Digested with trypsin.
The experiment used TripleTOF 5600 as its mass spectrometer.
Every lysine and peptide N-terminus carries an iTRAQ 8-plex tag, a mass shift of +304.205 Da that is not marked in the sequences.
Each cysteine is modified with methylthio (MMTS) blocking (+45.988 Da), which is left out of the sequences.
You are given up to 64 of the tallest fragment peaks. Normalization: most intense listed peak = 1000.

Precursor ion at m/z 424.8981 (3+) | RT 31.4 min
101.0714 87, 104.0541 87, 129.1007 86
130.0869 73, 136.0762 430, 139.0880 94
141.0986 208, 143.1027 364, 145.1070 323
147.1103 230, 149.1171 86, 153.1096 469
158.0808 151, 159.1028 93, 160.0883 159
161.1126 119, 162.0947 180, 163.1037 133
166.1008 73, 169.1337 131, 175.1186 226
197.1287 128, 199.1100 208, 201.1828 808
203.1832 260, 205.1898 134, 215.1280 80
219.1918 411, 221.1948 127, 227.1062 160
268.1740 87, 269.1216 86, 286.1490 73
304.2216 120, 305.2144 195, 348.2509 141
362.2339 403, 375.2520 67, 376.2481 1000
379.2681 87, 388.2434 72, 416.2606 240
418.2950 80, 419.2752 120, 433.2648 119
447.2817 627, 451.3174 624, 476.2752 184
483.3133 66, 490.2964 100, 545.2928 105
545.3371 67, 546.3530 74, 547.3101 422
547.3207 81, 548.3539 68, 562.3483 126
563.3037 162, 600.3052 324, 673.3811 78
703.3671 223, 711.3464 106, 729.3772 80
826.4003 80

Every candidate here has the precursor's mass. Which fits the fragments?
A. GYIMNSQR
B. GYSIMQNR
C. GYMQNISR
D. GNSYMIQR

Best fit: D

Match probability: 0.90
Assigned peaks: 101.07 = imm Q | 104.05 = imm M | 136.08 = imm Y | 175.12 = y1 | 286.15 = y2-NH3 | 305.21 = whole tag | 362.23 = b1 | 416.26 = y3 | 476.28 = b2 | 545.29 = b3-H2O | 563.30 = b3